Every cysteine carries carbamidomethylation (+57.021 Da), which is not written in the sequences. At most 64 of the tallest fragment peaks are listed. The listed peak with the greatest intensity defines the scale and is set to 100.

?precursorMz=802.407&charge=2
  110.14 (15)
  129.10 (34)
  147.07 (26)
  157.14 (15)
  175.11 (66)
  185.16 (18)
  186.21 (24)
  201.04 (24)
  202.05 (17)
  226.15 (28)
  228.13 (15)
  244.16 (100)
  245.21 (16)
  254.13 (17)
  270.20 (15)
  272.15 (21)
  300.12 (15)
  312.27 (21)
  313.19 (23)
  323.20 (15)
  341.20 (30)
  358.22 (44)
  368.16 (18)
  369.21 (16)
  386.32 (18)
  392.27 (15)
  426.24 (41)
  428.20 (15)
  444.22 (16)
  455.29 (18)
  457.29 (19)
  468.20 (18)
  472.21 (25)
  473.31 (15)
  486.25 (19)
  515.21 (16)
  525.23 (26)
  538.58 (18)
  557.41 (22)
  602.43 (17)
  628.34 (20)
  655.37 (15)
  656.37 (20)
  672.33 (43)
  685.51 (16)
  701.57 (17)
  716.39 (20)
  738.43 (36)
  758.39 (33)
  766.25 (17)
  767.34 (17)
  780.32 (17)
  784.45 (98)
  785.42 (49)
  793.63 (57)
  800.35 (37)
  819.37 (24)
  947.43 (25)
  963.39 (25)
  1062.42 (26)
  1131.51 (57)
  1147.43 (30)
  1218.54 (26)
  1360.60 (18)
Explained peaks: 147.07 y(1) | 244.16 y(2) | 358.22 y(3) | 457.29 y(4) | 270.20 b(2) | 800.35 b(7) | 963.39 b(8) | 1147.43 b(10) | 1360.60 b(12) | 226.15 y(2)-H2O | 341.20 y(3)-NH3 | 129.10 a(1) | 793.63 precursor-H2O^2
Best match: RLENGDDYLAVNPK
Reliability: 99%
Share of listed intensity explained: 27%
Bonds covered: 7 of 13
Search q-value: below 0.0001
Precursor neutral mass: 1602.799 Da
Stretches of unproven order: R1-L2, E3-D7, L9-A10

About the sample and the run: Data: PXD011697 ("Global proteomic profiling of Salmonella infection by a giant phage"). Sample: Salmonella phage SPN3US. Sample details: material: cells; medium: M9CA medium with glucose. The protein sample was treated with trypsin for digestion. MS used: Orbitrap Fusion Lumos. Fragment tolerance: 0.5 m/z.